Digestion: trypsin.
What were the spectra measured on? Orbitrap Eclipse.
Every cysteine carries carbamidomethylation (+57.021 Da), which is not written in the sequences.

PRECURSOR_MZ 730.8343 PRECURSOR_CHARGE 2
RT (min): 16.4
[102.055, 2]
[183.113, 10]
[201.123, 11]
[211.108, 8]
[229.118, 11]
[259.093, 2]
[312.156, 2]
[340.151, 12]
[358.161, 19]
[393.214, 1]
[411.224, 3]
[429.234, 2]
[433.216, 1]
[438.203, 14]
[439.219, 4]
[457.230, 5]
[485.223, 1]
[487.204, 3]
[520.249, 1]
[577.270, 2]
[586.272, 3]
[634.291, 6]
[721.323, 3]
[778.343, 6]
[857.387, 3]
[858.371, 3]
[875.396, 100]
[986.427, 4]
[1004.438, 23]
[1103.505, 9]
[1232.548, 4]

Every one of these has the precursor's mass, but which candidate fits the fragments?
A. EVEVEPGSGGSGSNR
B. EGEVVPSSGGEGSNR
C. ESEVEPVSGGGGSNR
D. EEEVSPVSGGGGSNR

A, EVEVEPGSGGSGSNR.

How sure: confident
Peak labels:
102.06: a1
201.12: a2
211.11: b2-H2O
229.12: b2
340.15: b3-H2O
358.16: b3
429.23: a4
433.22: y4
438.20: y10^2
439.22: b4-H2O
457.23: b4
520.25: y5
577.27: y6
586.27: b5
634.29: y7
721.32: y8
778.34: y9
857.39: y10-H2O
858.37: y10-NH3
875.40: y10
986.43: y11-H2O
1004.44: y11
1103.51: y12
1232.55: y13